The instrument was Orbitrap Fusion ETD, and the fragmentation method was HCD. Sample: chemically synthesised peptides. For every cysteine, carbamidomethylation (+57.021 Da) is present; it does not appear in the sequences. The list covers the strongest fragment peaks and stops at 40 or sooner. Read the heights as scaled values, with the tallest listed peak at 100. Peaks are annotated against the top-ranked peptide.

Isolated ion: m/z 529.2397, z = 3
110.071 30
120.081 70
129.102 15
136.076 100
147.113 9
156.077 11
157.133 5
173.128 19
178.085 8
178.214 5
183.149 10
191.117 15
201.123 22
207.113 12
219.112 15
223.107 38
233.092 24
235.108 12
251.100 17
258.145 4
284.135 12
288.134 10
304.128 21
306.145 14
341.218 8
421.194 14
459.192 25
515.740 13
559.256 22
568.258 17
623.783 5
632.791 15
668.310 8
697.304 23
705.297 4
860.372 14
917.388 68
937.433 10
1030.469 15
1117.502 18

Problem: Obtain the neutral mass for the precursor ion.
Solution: M = (m/z − 1.00728) × 3 = 1584.697 Da.

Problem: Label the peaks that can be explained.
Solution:
| m/z | ion |
|---|---|
| 156.077 | y1 +H |
| 284.135 | y3 +AG |
| 421.194 | y4 +H |
| 568.258 | y5 +F |
| 697.304 | y6 +E |
| 860.372 | y7 +Y |
| 917.388 | y8 +G |
| 459.192 | y8 2+ |
| 1030.469 | y9 +L |
| 515.740 | y9 2+ |
| 1117.502 | y10 +S |
| 559.256 | y10 2+ |
| 632.791 | y11 2+ +F |
| 668.310 | y12 2+ +A |
| 251.100 | b2 +YS |
| 623.783 | y11-H2O 2+ |
| 233.092 | b2-H2O |
| 304.128 | b3-H2O |
| 223.107 | a2 |
| 173.128 | internal-SL-CO |
| 191.117 | internal-AF-CO |
| 201.123 | internal-SL |
| 207.113 | internal-FS-CO |
| 219.112 | internal-AF |
| 235.108 | internal-FS |
| 258.145 | internal-SLG |
| 288.134 | internal-SAF-H2O |
| 306.145 | internal-SAF |
| 110.071 | immonium H |
| 120.081 | immonium F |
| 136.076 | immonium Y |

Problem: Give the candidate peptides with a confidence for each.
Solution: YSAFSLGYEFHAGH (99%)

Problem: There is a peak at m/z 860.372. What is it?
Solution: The ion observed at m/z 860.372 is y7. It represents the last 7 residues (YEFHAGH), charge 1+.

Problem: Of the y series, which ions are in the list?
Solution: y1, y3, y4, y5, y6, y7, y8, y9, y10, y11 and y12.

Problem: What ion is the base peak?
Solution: The ion immonium Y accounts for m/z 136.076: the immonium ion of tyrosine.